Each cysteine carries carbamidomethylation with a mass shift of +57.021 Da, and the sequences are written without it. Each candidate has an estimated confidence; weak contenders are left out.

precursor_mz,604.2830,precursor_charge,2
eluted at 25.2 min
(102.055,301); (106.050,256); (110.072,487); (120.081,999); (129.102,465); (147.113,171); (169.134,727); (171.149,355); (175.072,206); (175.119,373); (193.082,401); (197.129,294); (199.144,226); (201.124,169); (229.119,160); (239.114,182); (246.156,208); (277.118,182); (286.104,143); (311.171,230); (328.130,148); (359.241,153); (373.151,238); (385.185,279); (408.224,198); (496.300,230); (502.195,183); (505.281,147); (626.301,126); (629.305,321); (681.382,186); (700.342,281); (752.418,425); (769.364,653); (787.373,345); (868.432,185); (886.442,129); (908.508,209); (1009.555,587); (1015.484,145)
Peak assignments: y1 at 106.050; y2 at 193.082; b2 at 239.114; b6 at 629.305; b7 at 700.342; b8 at 787.373; b9 at 886.442; b10 at 1015.484; y2-18 at 175.072; b8-18 at 769.364; b8-18(2+) at 385.185; b9-18 at 868.432; internal VE-28 at 201.124; internal VE at 229.119; immonium E at 102.055; immonium H at 110.072; immonium F at 120.081
Hits:
* HTFSGVASVESS (confident)
Modified residues: none | Molecular formula: C51H78N14O20 | Backbone bonds with an ion: 7 of 11 | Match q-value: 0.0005 | Species: Bos taurus | Specificity: one end was not made by the enzyme | Stretches of unproven order: H1-T2, F3-V6

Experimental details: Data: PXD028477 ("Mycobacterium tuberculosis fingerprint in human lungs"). Organisms in this study: Homo sapiens and Mycobacterium tuberculosis H37Rv. The sample: material: exhaled breath condensate; extract: total protein, trypsin digest. Peptides were produced with trypsin as the protease. The instrument used was Q Exactive HF-X.